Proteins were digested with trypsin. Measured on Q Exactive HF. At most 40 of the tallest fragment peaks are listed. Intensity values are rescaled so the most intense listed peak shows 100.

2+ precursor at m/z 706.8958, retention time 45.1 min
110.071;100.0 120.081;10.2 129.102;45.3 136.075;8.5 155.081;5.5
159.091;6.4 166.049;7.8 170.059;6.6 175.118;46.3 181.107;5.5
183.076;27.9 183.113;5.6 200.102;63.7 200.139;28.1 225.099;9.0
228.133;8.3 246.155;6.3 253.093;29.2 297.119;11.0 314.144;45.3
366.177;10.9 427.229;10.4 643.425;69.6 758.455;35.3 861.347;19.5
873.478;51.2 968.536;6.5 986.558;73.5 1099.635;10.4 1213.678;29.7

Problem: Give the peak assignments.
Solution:
y1: 175.118
b2-NH3: 183.076
b2: 200.102
NL-CO internal: 200.139
NL internal: 228.133
b3-NH3: 297.119
b3: 314.144
b4: 427.229
y6: 643.425
y7: 758.455
y8: 873.478
y9-H2O: 968.536
y9: 986.558
y10: 1099.635
y11: 1213.678

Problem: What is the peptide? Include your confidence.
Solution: AQNLLDDGGKIIR - almost certain

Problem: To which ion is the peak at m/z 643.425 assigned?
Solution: The peak at m/z 643.425 belongs to y6, i.e. the last 6 residues (GGKIIR), charge 1+.

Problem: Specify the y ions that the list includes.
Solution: y1, y6, y7, y8, y9, y10 and y11.